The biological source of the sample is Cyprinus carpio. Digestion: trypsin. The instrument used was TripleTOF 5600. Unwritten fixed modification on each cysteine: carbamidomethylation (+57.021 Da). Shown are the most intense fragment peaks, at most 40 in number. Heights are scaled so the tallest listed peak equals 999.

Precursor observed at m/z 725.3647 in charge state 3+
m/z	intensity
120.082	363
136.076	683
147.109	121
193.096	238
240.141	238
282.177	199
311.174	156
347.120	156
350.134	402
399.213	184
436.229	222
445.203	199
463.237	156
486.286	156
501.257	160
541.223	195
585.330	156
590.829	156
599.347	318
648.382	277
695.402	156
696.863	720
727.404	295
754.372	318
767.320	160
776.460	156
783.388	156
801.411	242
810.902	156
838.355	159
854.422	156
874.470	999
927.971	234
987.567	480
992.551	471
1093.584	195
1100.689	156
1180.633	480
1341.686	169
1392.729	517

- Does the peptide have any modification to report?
  No, none to report.

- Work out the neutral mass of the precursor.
  In daltons, 2173.072, from (m/z − 1.00728) × 3.

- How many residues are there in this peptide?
  Residues: 19.

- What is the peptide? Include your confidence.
  VGYFSLDPDSTSEKLVFNR (confident)

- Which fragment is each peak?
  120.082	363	F immonium
136.076	683	Y immonium
147.109	121	none
193.096	238	none
240.141	238	none
282.177	199	none
311.174	156	none
347.120	156	none
350.134	402	none
399.213	184	none
436.229	222	y(3)
445.203	199	none
463.237	156	none
486.286	156	none
501.257	160	none
541.223	195	none
585.330	156	none
590.829	156	y(10)++
599.347	318	none
648.382	277	y(5)
695.402	156	none
696.863	720	y(12)++
727.404	295	none
754.372	318	y(13)++
767.320	160	none
776.460	156	none
783.388	156	none
801.411	242	none
810.902	156	y(14)++
838.355	159	none
854.422	156	y(15)++
874.470	999	none
927.971	234	y(16)++
987.567	480	none
992.551	471	y(8)
1093.584	195	y(9)
1100.689	156	none
1180.633	480	y(10)
1341.686	169	none
1392.729	517	y(12)

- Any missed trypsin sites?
  Cleavage was missed after K14, for a total of 1.

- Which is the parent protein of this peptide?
  Glutamine--tRNA ligase (A0A8C2KYQ3), residues 747 to 765 (not unique: other genes encoding it, 9).

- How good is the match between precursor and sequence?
  The m/z calculates to 725.3637, so the error is +1.4 ppm.